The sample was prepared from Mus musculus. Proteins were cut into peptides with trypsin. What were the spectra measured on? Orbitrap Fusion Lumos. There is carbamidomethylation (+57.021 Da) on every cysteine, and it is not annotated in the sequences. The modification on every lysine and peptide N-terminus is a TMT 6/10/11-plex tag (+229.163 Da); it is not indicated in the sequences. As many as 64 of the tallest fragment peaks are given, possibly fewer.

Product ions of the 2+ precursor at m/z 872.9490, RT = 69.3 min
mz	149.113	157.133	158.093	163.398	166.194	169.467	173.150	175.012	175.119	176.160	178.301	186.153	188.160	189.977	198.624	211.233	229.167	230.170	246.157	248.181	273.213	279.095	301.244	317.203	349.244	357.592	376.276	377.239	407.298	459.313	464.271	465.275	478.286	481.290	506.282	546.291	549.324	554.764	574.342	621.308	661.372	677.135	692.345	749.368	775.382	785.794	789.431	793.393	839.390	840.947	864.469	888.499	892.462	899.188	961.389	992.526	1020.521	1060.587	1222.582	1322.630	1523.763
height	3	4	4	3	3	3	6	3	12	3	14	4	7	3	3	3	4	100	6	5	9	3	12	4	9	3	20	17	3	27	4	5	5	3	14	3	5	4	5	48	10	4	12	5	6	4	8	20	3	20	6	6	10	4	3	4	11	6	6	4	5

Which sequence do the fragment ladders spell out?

Precursor m/z 872.9490 at 2+ works out to 1743.883 Da neutral mass.

Start at 1.007 (a proton) and follow the b series from the N-terminus:
b1 377.239: +376.232 = F with the terminal +229.16
b2 506.282: +129.043 = E
b3 621.308: +115.026 = D
b4 692.345: +71.037 = A
b5 793.393: +101.048 = T
b6 892.462: +99.069 = V
b7 1020.521: +128.059 = Q
b9 1222.582: +202.061 = a gap that could be A + M, or D + S
(MH+ - H2O) less the final b ion: 504.30 = a gap that could be K(+229.16) + M(+15.99)

Combined: FEDATVQ<202.061><504.30>. These steps give only the mass of each gap.

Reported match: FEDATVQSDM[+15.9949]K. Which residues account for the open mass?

- SD: calculated 202.059, observed 202.061
- M[+15.9949]K[+229.1629]: calculated 504.293, observed 504.30
Its calculated mass is 1743.875 Da, and the precursor gives 1743.883.

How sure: very high, 99%
Ions assigned: y1 at 376.276; b1 at 377.239; b2 at 506.282; b3 at 621.308; b4 at 692.345; b5 at 793.393; b6 at 892.462; b7 at 1020.521; b9 at 1222.582; y2-64 at 459.313; y3-64 at 574.342; y4-64 at 661.372; y5-64 at 789.431; y6-64 at 888.499; y8-64 at 1060.587; b5-18 at 775.382; a1 at 349.244; a2 at 478.286; a6 at 864.469; a7 at 992.526; precursor-64^2+ at 840.947; tag ion at 230.170